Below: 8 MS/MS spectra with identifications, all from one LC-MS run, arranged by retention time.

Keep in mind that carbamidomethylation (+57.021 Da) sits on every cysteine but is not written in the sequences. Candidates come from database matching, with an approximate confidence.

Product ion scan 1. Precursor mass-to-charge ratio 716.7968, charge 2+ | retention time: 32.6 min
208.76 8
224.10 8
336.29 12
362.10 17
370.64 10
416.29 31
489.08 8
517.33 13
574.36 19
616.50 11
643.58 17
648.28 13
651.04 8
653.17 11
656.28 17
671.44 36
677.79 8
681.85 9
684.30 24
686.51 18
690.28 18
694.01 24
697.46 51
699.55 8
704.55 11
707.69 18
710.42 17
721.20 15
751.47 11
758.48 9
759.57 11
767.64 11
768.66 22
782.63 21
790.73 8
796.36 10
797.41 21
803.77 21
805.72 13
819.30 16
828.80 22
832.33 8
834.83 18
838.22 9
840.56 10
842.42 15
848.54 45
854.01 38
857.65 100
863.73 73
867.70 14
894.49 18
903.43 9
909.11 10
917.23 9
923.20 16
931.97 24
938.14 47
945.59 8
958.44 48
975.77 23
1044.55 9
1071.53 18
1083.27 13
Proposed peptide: NSCLTCPQCHR
Probability: 99%
Lower-ranked matches: none close
Elemental formula: C54H89N21O19S3 | Theoretical neutral mass: 1431.5806 Da | Backbone bonds with an ion: 5 of 10
Peaks accounted for:
697.46  y_5
857.65  y_6
958.44  y_7
1071.53  y_8
616.50  y_9++
362.10  b_3

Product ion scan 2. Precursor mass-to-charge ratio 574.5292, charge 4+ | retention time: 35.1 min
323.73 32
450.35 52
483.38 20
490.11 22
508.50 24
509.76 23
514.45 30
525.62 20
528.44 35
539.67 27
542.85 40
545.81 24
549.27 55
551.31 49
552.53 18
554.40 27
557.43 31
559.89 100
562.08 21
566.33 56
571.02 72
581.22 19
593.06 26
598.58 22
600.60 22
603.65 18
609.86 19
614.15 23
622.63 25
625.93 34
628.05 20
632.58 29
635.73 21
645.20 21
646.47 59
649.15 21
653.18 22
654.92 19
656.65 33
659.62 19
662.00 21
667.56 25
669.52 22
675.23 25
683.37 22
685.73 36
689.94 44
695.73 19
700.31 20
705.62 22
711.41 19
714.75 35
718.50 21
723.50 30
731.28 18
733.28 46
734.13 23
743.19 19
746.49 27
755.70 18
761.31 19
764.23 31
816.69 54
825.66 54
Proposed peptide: TQSPHGYPKSHSASPSPVSMGR
Probability: 90%
Lower-ranked matches: none close
Elemental formula: C97H151N31O32S | Theoretical neutral mass: 2294.0862 Da | Backbone bonds with an ion: 6 of 21
Peaks accounted for:
450.35  y_4
549.27  y_5
646.47  y_6
714.75  y_14++
551.31  b_5
689.94  b_13++
825.66  b_16++
733.28  y_7 or b_14++

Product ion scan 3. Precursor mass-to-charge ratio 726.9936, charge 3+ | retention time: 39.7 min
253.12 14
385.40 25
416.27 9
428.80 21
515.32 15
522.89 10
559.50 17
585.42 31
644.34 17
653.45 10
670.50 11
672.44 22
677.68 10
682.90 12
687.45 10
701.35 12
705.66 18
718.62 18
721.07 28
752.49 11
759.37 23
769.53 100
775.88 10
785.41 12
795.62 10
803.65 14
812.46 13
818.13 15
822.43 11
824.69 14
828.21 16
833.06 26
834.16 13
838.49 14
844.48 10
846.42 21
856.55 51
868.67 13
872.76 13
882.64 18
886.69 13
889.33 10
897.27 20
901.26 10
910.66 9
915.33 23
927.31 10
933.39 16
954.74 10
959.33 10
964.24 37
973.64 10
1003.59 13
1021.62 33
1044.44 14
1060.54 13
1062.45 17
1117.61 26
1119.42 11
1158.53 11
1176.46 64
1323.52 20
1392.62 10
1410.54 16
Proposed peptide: HDYVEDSSEGGFSPSPGRQK
Probability: 99%
Lower-ranked matches: none close
Elemental formula: C92H135N27O35 | Theoretical neutral mass: 2177.9614 Da | Backbone bonds with an ion: 14 of 19
Peaks accounted for:
585.42  y_5
672.44  y_6
769.53  y_7
385.40  y_7++
856.55  y_8
428.80  y_8++
1003.59  y_9
1060.54  y_10
1117.61  y_11
559.50  y_11++
833.06  y_16++
882.64  y_17++
964.24  y_18++
1021.62  y_19++
253.12  b_2
416.27  b_3
515.32  b_4
644.34  b_5
759.37  b_6
933.39  b_8
1062.45  b_9
1119.42  b_10
1176.46  b_11
1323.52  b_12
1410.54  b_13
752.49  y_7-NH3
838.49  y_8-H2O
1044.44  b_9-H2O
1158.53  b_11-H2O
653.45  b_12-H2O++
1392.62  b_13-H2O
846.42  b_7 or b_16++
721.07  precursor-H2O+++

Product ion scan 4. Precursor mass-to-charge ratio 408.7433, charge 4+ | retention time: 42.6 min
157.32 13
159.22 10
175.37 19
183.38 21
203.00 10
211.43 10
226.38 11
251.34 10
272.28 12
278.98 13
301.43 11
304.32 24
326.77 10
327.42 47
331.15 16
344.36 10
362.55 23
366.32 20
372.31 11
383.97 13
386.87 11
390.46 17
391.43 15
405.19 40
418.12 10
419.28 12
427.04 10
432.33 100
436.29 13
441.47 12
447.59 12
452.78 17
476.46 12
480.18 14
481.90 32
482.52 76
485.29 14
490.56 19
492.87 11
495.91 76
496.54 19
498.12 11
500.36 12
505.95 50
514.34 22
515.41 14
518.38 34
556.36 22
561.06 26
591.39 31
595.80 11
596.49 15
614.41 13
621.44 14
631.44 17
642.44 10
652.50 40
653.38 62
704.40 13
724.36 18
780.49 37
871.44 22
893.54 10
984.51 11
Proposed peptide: RGSMPLPIKHQLVR
Probability: 99%
Lower-ranked matches: none close
Elemental formula: C72H126N24O17S | Theoretical neutral mass: 1630.9453 Da | Backbone bonds with an ion: 7 of 13
Peaks accounted for:
175.37  y_1
652.50  y_5
780.49  y_6
893.54  y_7
447.59  y_7++
495.91  y_8++
301.43  b_3
432.33  b_4
642.44  b_6
427.04  b_8++
481.90  b_9-H2O++
614.41  b_11-H2O++ or a_6

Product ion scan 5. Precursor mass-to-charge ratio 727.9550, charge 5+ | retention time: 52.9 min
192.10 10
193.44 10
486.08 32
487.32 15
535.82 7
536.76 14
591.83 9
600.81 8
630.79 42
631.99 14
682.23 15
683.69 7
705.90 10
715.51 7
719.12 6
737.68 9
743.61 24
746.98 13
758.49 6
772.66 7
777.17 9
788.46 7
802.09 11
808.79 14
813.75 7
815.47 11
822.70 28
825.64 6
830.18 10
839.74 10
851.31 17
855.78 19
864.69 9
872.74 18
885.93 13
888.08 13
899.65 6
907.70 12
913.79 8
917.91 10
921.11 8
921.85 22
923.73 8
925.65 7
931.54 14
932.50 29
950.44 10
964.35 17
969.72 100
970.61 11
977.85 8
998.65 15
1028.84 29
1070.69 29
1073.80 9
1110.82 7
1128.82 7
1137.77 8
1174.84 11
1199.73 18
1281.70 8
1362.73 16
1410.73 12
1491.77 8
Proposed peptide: SMTSNSQKPLASRVDVCPWEYETPELPKTER
Probability: 90%
Lower-ranked matches: none close
Elemental formula: C156H247N43O53S2 | Theoretical neutral mass: 3634.7396 Da | Backbone bonds with an ion: 12 of 30
Peaks accounted for:
743.61  y_6
872.74  y_7
969.72  y_8
1070.69  y_9
1199.73  y_10
1362.73  y_11
682.23  y_11++
1491.77  y_12
839.74  y_13++
888.08  y_14++
1281.70  y_21++
864.69  b_8
802.09  b_15++
931.54  b_17++
1137.77  b_20++
970.61  y_8 M+1

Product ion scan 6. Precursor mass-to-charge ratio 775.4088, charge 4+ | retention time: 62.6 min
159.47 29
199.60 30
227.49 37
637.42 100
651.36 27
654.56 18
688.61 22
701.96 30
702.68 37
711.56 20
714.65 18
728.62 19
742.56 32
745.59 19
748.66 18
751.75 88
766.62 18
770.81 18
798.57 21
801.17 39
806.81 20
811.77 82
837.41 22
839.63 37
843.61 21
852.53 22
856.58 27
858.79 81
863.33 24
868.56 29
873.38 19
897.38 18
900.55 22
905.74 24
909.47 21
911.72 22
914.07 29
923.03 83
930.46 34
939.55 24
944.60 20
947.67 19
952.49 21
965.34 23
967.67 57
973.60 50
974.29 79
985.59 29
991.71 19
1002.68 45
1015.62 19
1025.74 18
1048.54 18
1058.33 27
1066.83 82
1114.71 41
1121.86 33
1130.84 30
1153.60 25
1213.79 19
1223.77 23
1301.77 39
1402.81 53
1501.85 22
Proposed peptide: LLLADQGQQWTEDVVTGEIWQKGDLKK
Probability: 99%
Lower-ranked matches: none close
Elemental formula: C139H220N36O44 | Theoretical neutral mass: 3097.6084 Da | Backbone bonds with an ion: 13 of 26
Peaks accounted for:
688.61  y_6
1002.68  y_8
1301.77  y_11
1402.81  y_12
701.96  y_12++
1501.85  y_13
751.75  y_13++
801.17  y_14++
923.03  y_16++
973.60  y_17++
1066.83  y_18++
1130.84  y_19++
227.49  b_2
654.56  b_6
711.56  b_7
839.63  b_8
967.67  b_9
1153.60  b_10
798.57  y_7-H2O
985.59  y_8-NH3
914.07  y_16-H2O++
637.42  b_6-NH3
939.55  a_9
858.79  y_15++ or y_22+++

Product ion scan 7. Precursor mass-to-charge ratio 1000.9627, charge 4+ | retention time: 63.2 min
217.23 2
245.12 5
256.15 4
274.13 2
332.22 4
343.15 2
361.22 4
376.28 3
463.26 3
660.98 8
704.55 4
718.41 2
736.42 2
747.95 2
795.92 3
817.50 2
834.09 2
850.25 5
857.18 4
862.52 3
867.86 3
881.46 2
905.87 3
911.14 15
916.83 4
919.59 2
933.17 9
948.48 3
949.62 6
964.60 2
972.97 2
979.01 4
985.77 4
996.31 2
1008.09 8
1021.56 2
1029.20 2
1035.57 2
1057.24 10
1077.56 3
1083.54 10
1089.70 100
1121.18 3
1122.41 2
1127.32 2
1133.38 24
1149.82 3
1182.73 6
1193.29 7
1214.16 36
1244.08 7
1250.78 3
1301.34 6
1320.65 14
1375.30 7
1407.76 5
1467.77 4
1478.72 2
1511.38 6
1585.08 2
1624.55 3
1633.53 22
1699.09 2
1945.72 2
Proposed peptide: SSVSPFMPFSWFTDSGKGSASSGSTASPTSSPKNEAFSR
Probability: 99%
Lower-ranked matches: none close
Elemental formula: C174H258N46O61S | Theoretical neutral mass: 3999.8221 Da | Backbone bonds with an ion: 21 of 38
Peaks accounted for:
948.48  y_8
1035.57  y_9
1320.65  y_12
660.98  y_12++
1407.76  y_13
704.55  y_13++
1478.72  y_14
862.52  y_17++
905.87  y_18++
949.62  y_19++
1057.24  y_22++
1121.18  y_23++
1149.82  y_24++
1193.29  y_25++
795.92  y_25+++
1250.78  y_26++
1301.34  y_27++
867.86  y_27+++
916.83  y_28+++
1467.77  y_29++
979.01  y_29+++
1511.38  y_30++
1633.53  y_32++
1699.09  y_33++
1214.16  y_35+++
274.13  b_3
361.22  b_4
736.42  b_7
245.12  y_2-NH3
463.26  y_4-NH3
256.15  b_3-H2O
718.41  b_7-H2O
911.14  y_28-H2O+++ or y_28-NH3+++
1008.09  b_19-H2O++ or y_30+++
1083.54  y_32-H2O+++ or y_32-NH3+++

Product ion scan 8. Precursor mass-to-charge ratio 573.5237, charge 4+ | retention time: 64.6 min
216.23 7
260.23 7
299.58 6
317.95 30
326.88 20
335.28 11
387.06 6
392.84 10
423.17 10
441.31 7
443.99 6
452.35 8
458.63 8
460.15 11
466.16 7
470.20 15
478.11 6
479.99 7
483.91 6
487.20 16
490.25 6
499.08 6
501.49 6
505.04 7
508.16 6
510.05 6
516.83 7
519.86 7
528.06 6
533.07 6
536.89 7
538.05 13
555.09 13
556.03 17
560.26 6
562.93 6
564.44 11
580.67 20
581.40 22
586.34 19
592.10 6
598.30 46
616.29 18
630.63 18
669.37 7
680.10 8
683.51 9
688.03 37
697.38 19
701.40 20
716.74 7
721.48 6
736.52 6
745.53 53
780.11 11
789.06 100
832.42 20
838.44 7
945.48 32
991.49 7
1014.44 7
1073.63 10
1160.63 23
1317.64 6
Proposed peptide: EDKDQVSDDVSKLMDYYLK
Probability: 99%
Lower-ranked matches: none close
Elemental formula: C99H155N23O37S | Theoretical neutral mass: 2290.0675 Da | Backbone bonds with an ion: 13 of 18
Peaks accounted for:
260.23  y_2
423.17  y_3
586.34  y_4
701.40  y_5
832.42  y_6
945.48  y_7
1073.63  y_8
1160.63  y_9
580.67  y_9++
630.63  y_10++
688.03  y_11++
745.53  y_12++
789.06  y_13++
838.44  y_14++
616.29  b_5
516.83  b_9++
736.52  y_12-H2O++
780.11  y_13-H2O++
470.20  b_4-H2O
598.30  b_5-H2O
697.38  b_6-H2O
1014.44  b_9-H2O
460.15  a_4

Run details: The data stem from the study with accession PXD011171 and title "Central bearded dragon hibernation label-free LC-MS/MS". Origin (species): Pogona vitticeps. The study profiles transcriptome and proteome changes across the hibernation season in a reptile, the central bearded dragon. Brain, heart and skeletal muscle were taken from three male animals per time point; proteomics compared late hibernation with 2 months post-arousal using label-free quantification. Proteolysis: trypsin. MS instrument: Orbitrap Fusion Lumos. MS2 resolution: low (0.5 m/z tolerance).